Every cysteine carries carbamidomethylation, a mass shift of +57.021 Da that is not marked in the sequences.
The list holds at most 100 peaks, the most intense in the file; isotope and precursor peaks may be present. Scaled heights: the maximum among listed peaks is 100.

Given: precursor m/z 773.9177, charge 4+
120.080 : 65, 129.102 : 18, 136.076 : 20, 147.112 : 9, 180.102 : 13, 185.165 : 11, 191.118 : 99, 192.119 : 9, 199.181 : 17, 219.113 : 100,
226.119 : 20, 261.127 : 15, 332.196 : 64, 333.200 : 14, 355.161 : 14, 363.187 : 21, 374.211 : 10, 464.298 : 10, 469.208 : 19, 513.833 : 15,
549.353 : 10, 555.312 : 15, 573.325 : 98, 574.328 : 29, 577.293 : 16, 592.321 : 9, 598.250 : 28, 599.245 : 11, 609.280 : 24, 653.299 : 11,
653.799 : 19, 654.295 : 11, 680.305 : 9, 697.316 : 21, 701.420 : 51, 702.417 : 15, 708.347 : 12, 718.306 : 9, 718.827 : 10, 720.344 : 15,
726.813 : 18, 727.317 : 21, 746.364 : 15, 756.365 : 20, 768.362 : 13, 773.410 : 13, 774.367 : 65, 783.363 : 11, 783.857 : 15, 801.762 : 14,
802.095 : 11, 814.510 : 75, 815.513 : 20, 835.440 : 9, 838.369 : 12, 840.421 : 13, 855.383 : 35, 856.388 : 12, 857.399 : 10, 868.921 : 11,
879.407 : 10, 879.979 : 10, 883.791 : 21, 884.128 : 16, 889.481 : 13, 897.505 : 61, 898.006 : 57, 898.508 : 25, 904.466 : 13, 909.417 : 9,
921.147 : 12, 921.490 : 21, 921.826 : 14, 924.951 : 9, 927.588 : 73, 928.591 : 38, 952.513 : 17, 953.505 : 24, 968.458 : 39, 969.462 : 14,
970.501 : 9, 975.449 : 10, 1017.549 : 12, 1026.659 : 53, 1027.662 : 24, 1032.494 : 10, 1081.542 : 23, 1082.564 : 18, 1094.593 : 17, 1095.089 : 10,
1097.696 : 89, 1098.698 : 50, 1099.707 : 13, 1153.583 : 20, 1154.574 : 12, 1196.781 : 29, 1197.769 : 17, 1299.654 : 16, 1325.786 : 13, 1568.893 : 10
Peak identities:
  147.112 y1 +K
  363.187 y3 +SE
  573.325 y5 +PI
  701.420 y6 +K
  814.510 y7 +L
  927.588 y8 +L
  464.298 y8++
  1026.659 y9 +V
  513.833 y9++
  1097.696 y10 +A
  549.353 y10++
  1196.781 y11 +V
  1325.786 y12 +E
  1568.893 y14 +EN
  897.505 y16++ +PQ
  921.147 y24+++
  219.113 b2 +AF
  332.196 b3 +L
  592.321 b5 +LM(ox)
  1299.654 b11
  129.102 y1-H2O
  555.312 y5-H2O
  952.513 y17-H2O++
  1153.583 b10-H2O
  577.293 b10-H2O++
  191.118 a2
  226.119 internal QP
  261.127 internal LM(ox)
  355.161 internal PQE
  374.211 internal LLM(ox)
  469.208 internal PQEN
  598.250 internal PQENE
  697.316 internal PQENEV
  120.080 immonium F
  192.119 a2 isotope
  333.200 b3 isotope
  574.328 y5 isotope
  702.417 y6 isotope
  815.513 y7 isotope
  898.006 y16++ isotope
  898.508 y16++ 2nd isotope
  921.490 y24+++ isotope
  921.826 y24+++ 2nd isotope
  928.591 y8 isotope
  1027.662 y9 isotope
  1098.698 y10 isotope
  1099.707 y10 2nd isotope
Putative peptide: AFLLM(ox)VSQHQQPQENEVAVLLKPISEK
Confidence: high, 99%
Mods: oxidation on M5
Elemental formula: C138H226N36O42S
Precursor mass error: +1.3 ppm
Matched intensity: 65%
Protein match: Adenylyl cyclase-associated protein 2 (Cap2, P52481)
Protein positions: 88-114
Organism: Rattus norvegicus
Neutral mass: 3091.642 Da
Order not shown by the fragments: A1-F2, L4-M5, V6-Q11, P12-Q13, E14-N15, P23-I24, S25-E26

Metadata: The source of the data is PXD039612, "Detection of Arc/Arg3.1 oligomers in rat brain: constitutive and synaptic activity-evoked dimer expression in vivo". This sample is of Rattus norvegicus origin. The peptides result from digestion with trypsin. Note that the data were acquired on Orbitrap Exploris 480 with HCD fragmentation.